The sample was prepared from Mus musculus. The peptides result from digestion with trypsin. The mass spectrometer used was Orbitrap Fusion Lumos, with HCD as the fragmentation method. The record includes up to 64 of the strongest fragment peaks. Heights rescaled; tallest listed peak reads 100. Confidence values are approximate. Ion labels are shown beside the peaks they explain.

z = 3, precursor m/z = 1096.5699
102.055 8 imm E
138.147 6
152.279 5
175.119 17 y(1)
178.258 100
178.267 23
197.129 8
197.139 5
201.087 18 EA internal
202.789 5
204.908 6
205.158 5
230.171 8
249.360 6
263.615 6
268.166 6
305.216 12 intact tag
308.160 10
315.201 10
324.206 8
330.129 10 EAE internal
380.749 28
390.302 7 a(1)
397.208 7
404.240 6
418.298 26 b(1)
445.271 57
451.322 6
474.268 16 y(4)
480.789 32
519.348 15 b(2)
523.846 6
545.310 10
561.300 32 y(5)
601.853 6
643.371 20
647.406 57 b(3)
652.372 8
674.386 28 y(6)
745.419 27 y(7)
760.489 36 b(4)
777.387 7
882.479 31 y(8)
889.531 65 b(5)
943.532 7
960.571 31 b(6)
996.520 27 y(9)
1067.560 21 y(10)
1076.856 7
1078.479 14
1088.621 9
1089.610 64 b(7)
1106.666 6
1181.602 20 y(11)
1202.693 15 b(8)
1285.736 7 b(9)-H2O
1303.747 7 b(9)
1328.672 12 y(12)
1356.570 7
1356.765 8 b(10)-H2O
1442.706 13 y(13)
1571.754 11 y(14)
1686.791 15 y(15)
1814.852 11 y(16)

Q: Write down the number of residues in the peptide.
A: 27 residues long.

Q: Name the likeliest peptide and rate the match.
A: {"[TMTpro]-LTQLEAELTAVQDENFNANHALSGLER": "99%"}

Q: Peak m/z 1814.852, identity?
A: Assignment for m/z 1814.852: y(16), i.e. the last 16 residues (QDENFNANHALSGLER), charge 1+.

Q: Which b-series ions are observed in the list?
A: b1, b2, b3, b4, b5, b6, b7, b8 and b9.

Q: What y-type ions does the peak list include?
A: y1, y4, y5, y6, y7, y8, y9, y10, y11, y12, y13, y14, y15 and y16.